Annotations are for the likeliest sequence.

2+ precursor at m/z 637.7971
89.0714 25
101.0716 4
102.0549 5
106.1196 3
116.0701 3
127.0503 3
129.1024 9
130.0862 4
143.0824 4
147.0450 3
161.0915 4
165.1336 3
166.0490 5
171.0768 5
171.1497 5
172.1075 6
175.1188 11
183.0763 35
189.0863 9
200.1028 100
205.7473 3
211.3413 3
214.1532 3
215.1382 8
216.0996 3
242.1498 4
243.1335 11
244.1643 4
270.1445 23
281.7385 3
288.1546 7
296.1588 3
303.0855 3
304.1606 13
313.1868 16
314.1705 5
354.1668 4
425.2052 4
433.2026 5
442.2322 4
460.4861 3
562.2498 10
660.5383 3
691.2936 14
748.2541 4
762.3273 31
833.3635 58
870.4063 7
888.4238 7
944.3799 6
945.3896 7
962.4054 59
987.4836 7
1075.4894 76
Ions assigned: 200.1028 = b2, 1075.4894 = y9, 962.4054 = y8, 833.3635 = y7, 183.0763 = b2-NH3, 762.3273 = y6, 313.1868 = b3, 691.2936 = y5, 304.1606 = y2, 243.1335 = internal LE, 175.1188 = y1, 562.2498 = y4, 215.1382 = internal LE-CO, 172.1075 = a2, 433.2026 = y3, 314.1705 = internal LEA, 102.0549 = immonium E, 242.1498 = internal QL, 101.0716 = immonium Q, 143.0824 = internal AA, 425.2052 = b4-NH3, 442.2322 = b4, 296.1588 = b3-NH3, 214.1532 = internal QL-CO
Rank 1: AQLEAAEEEER 0.99
Modified residues: none
Precursor mass error: +0.8 ppm
Intensity explained: 73%
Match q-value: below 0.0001
Order not shown by the fragments: A1-Q2

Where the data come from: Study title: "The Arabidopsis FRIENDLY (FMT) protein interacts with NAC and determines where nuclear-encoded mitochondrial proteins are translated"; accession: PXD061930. The sample material stems from Arabidopsis thaliana. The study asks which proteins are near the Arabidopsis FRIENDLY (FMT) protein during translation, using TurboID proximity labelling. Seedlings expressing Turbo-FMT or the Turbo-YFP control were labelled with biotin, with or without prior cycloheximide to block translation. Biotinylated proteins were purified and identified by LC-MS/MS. Seedlings grown 8 days in liquid medium, labelled 6 h with 100 µM biotin (optionally 1 h cycloheximide pre-treatment); streptavidin purification of biotinylated proteins, on-bead trypsin digestion; EASY-nLC 1000 with Q Exactive Plus. The sample: material: seedlings; time: 8 days growth, 6 h biotin labelling; medium: liquid medium; extract: streptavidin-purified biotinylated proteins, on-bead trypsin digest. Proteins were digested with trypsin. The experiment used Q Exactive Plus as its mass spectrometer.